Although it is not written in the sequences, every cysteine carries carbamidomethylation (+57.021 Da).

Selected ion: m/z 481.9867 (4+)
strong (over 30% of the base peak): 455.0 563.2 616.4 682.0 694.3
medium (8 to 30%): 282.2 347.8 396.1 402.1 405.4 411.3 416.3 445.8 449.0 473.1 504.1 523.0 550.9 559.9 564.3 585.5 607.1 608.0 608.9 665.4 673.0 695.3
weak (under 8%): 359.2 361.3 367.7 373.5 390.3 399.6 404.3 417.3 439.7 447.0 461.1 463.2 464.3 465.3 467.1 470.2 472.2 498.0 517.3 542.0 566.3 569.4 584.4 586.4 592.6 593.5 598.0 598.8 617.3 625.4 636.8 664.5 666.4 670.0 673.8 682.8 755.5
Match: QFHDKTPYTIMFGPDK, very high
PTMs: none
Monoisotopic mass: 1923.9189 Da
Error: -0.6 ppm
Cleavages seen: 6 of 15
Observed mass: 1923.918 Da
Residues the ladder does not order: Q1-Y8, P14-K16
Assigned peaks:
y5++: 282.2
y6++: 347.8
y3: 359.2
b3-NH3: 396.1
y4: 416.3
y4 isotope: 417.3
y8++: 455.0
b12+++: 504.1
b9-H2O++ or y14+++: 550.9
b9++: 559.9
y5: 563.2
y5 isotope: 564.3
b10++: 616.4
b11-H2O++: 673.0
b11++: 682.0
y6: 694.3
y6 isotope: 695.3

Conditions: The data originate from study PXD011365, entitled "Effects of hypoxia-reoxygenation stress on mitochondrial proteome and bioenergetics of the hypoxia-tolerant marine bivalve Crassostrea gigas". Source species: Magallana gigas. Sample conditions: material: gill mitochondria; extract: phosphoprotein-enriched mitochondrial proteins. Enzyme: trypsin. MS2 resolution: low (0.5 m/z tolerance).